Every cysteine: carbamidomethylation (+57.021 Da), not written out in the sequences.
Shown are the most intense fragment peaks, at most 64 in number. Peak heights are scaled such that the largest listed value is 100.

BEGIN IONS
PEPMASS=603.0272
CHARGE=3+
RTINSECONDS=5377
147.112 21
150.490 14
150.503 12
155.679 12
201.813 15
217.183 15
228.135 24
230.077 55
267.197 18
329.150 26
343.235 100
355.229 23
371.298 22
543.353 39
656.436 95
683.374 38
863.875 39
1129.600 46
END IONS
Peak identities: {"147.11": "y1", "228.14": "internal VQ", "230.08": "b2", "329.15": "b3", "343.24": "y3", "543.35": "y5", "656.44": "y6", "683.37": "b6"}
Proposed peptides: {"DNVQLLINQILSLPVK": 0.90}
Error: -0.9 ppm; Taxon: Candida albicans; Order not shown by the fragments: D1-N2, Q4-L6, I7-I10, S12-L13, P14-V15

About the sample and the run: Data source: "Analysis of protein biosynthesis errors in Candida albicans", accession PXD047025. Species: Candida albicans. Experimental condition: strain: T0; genotype: wild type; material: cells; medium: YPD; time: exponential phase (OD 1.0-1.5). Protein digestion was performed with trypsin. Mass spectrometer used: Q Exactive.